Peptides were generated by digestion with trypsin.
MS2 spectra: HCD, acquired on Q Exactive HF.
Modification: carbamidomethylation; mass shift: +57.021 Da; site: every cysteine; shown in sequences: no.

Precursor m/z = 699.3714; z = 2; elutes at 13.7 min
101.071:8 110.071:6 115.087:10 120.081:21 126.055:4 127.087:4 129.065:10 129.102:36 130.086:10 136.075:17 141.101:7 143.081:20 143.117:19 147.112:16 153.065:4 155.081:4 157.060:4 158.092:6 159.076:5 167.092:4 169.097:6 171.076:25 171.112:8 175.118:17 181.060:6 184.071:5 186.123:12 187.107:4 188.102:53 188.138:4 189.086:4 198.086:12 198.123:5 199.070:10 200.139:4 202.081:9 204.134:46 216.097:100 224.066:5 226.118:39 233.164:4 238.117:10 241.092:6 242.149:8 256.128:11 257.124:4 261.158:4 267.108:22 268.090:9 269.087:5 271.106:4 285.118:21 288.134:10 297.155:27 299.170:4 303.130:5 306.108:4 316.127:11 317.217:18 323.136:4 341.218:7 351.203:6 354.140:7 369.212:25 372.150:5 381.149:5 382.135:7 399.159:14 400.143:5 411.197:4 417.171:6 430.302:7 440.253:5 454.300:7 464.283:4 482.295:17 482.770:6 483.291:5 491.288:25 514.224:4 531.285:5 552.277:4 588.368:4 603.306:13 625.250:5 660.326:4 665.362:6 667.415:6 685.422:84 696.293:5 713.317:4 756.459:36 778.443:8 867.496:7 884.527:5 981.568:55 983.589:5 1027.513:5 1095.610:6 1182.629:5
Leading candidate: NTSNPQAPGTLIGK
Confidence: 0.99
Also possible: none close
Modified residues: none | Elemental formula: C59H100N18O21 | Mass error: -2.0 ppm | Explained intensity: 71% | Bond coverage: 11 of 13 | Precursor neutral mass: 1396.728 Da | Order taken from the database: N1-T2, G9-T10
Assignments:
  101.071 immonium Q
  127.087 int PG-CO
  129.102 y1-H2O
  130.086 y1-NH3
  141.101 int AP-CO
  143.117 int IG-CO
  147.112 y1
  155.081 int PG
  159.076 int GT
  169.097 int AP
  171.076 int TS-H2O
  171.112 int IG
  184.071 int SN-H2O
  186.123 y2-H2O
  187.107 y2-NH3
  188.102 a2
  189.086 int TS
  198.086 b2-H2O
  198.123 int PQ-CO
  199.070 b2-NH3
  202.081 int SN
  204.134 y2
  216.097 b2
  226.118 int PQ
  238.117 int PGT-H2O
  256.128 int PGT
  285.118 b3-H2O
  297.155 int PQA
  303.130 b3
  317.217 y3
  369.212 int PGTL
  399.159 b4-H2O
  400.143 b4-NH3
  411.197 int NPQA
  417.171 b4
  430.302 y4
  482.295 int PGTLI
  482.770 y10-NH3++
  491.288 y10++
  514.224 b5
  552.277 int PQAPGT
  588.368 y6
  625.250 b6-NH3
  667.415 y7-H2O
  685.422 y7
  696.293 b7-NH3
  713.317 b7
  756.459 y8
  867.496 y9-NH3
  981.568 y10
  1095.610 y11